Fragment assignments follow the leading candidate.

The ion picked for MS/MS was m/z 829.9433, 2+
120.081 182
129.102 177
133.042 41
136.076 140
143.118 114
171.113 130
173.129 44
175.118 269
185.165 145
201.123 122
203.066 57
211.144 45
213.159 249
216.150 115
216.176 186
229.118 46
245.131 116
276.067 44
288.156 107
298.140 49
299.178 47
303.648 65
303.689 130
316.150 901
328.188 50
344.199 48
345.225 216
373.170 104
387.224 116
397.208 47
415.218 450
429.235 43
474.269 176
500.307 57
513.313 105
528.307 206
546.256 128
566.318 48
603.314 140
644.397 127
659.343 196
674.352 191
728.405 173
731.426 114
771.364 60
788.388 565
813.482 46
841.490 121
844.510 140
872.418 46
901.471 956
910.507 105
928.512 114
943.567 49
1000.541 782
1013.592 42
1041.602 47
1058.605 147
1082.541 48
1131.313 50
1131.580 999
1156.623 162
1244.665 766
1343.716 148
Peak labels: [(175.118, "y1 +R"), (345.225, "y3 +GI"), (474.269, "y4 +E"), (603.314, "y5 +E"), (674.352, "y6 +A"), (788.388, "y7 +N"), (901.471, "y8 +L"), (1000.541, "y9 +V"), (1131.580, "y10 +M"), (1244.665, "y11 +L"), (203.066, "b2 +SD"), (316.150, "b3 +I"), (415.218, "b4 +V"), (528.307, "b5 +L"), (659.343, "b6 +M"), (771.364, "y7-NH3"), (298.140, "b3-H2O"), (397.208, "b4-H2O"), (288.156, "a3"), (387.224, "a4"), (500.307, "a5"), (143.118, "GI-CO internal"), (171.113, "GI internal"), (185.165, "IV-CO internal"), (201.123, "DI-CO internal"), (213.159, "IV internal"), (229.118, "DI internal"), (245.131, "LM internal"), (328.188, "DIV internal"), (344.199, "VLM internal")]
Possible peptides: {"SDIVLMVLNAEEGIR": "99%"}
Mods: none
Chemical formula: C71H123N19O24S
Calculated monoisotopic mass: 1657.8709 Da
Precursor mass error: +0.7 ppm
Explained intensity: 71%
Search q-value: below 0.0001
Protein match: GTPase Der (der, Q8DS90)
Residues: 258-272
Measured neutral mass: 1657.872 Da
Order not fixed by the main ion series: S1-D2, G13-I14

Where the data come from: This sample is of Streptococcus mutans serotype C origin. The sample: material: cytoplasmic membrane; medium: Terleckyj defined medium; genotype: wild type. Digest: trypsin. For these measurements the instrument was Q Exactive HF.